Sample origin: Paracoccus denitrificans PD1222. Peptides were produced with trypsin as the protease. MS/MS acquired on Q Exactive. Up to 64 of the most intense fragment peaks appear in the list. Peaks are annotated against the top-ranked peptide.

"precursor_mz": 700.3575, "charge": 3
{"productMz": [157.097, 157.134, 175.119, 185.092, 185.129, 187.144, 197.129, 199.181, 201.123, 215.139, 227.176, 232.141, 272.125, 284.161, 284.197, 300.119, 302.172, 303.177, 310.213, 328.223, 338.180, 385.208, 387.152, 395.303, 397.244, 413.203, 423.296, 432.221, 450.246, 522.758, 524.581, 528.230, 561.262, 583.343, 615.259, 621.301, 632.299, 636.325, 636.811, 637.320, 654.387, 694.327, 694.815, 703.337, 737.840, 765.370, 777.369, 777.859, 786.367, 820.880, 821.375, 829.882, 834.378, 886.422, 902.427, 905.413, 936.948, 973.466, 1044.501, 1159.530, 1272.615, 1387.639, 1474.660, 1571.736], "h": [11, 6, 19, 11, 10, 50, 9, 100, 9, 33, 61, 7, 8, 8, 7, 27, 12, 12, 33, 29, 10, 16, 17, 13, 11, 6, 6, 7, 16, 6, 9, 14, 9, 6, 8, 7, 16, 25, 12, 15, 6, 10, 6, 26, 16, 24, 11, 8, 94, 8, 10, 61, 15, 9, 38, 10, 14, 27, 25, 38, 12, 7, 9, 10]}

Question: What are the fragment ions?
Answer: y1 (175.119), y2 (303.177), y3 (450.246), y4 (636.325), y5 (765.370), y6 (902.427), y7 (973.466), y8 (1044.501), y8^2 (522.758), y9 (1159.530), y10 (1272.615), y10^2 (636.811), y11 (1387.639), y11^2 (694.327), y12 (1474.660), y12^2 (737.840), y13 (1571.736), y13^2 (786.367), y14^2 (829.882), y15^2 (886.422), y16^2 (936.948), b2 (227.176), b3 (328.223), y13-H2O^2 (777.369), y13-NH3^2 (777.859), y14-H2O^2 (820.880), y14-NH3^2 (821.375), b3-H2O (310.213), b4-H2O (423.296), a2 (199.181), int. SP-CO (157.097), int. SP (185.092), int. LT-CO (187.144), int. LT-H2O (197.129), int. LS (201.123), int. LT (215.139), int. SPS (272.125), int. TLS-H2O (284.161), int. PSD (300.119), int. TLS (302.172), int. SPSD (387.152), int. PSDI (413.203), int. PSDID (528.230)

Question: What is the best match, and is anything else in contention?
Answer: LLTLSPSDIDAAHEWFQR (99%)
Further peaks fit a co-eluting peptide: IAEAVVAVEEDAAMAAEAEGR/3 at m/z 701.34, with b2 (185.129), y2 (232.141), b4 (385.208), y4 (432.221), y5 (561.262), b6 (583.343), y6 (632.299), b7 (654.387), y7 (703.337), y8 (834.378), y9 (905.413)